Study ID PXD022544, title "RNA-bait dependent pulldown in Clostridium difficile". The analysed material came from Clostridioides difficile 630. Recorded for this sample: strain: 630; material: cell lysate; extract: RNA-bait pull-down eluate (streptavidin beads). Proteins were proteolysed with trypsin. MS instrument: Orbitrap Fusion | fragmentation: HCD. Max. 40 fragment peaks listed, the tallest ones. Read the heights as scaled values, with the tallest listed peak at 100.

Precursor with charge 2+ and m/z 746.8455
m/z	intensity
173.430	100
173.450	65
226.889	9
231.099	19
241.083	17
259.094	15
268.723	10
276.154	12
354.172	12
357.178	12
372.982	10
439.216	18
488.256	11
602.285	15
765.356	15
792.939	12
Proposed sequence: EELGDAIYYYEK, 0.90
Calculated mass: 1491.6769 Da
Share of listed intensity explained: 38%
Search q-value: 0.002
Source protein: Multiprotein-complex assembly TPR repeat-containing protein (CD630_21230, Q185R2)
Observed mass: 1491.676 Da
Fragment ions: 231.099 (a2) | 241.083 (b2-18) | 259.094 (b2) | 276.154 (y2) | 354.172 (b3-18) | 357.178 (internal LGDA) | 439.216 (y3) | 602.285 (y4) | 765.356 (y5)